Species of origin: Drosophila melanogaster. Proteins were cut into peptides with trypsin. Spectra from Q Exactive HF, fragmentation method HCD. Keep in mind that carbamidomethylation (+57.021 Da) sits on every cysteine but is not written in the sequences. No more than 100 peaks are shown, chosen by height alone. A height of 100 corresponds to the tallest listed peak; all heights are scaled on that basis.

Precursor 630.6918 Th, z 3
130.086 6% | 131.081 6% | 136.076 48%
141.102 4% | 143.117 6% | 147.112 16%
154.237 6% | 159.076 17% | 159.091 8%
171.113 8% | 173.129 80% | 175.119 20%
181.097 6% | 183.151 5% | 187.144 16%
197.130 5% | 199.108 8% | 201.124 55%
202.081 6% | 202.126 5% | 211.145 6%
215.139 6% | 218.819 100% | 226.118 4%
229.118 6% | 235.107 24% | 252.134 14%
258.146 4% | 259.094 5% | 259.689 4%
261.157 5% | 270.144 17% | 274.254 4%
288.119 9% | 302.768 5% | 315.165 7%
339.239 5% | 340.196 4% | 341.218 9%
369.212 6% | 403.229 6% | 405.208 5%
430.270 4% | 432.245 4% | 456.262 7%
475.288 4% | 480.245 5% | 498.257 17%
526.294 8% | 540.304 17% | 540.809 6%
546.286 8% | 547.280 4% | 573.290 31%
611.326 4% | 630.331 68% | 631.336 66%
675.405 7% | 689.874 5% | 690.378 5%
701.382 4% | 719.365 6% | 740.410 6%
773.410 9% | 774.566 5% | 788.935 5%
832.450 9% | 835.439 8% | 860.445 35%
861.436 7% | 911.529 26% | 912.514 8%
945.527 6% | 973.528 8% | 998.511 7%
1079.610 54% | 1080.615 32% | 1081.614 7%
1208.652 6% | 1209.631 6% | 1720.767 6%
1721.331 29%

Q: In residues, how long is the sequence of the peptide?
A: It has 18 residues.

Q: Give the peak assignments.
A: 130.086 y1-NH3, 147.112 y1, 173.129 a2, 201.124 b2, 202.126 b2 isotope, 252.134 PTA-H2O internal, 258.146 y2-H2O, 270.144 PTA internal, 339.239 PLK internal, 369.212 PTAV internal, 456.262 y8^2+, 498.257 PTAVE internal, 526.294 y15^3+, 540.304 y10^2+, 540.809 y10^2+ isotope, 573.290 y5, 689.874 y13^2+, 690.378 y13^2+ isotope, 701.382 y6, 740.410 y14^2+, 788.935 y15^2+, 911.529 y8, 945.527 parent^2+, 1079.610 y10, 1080.615 y10 isotope, 1081.614 y10 2nd isotope, 1208.652 y11

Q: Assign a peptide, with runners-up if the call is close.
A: {"TVLPTAVEPAPLKPEAEK": "almost certain, 99%"}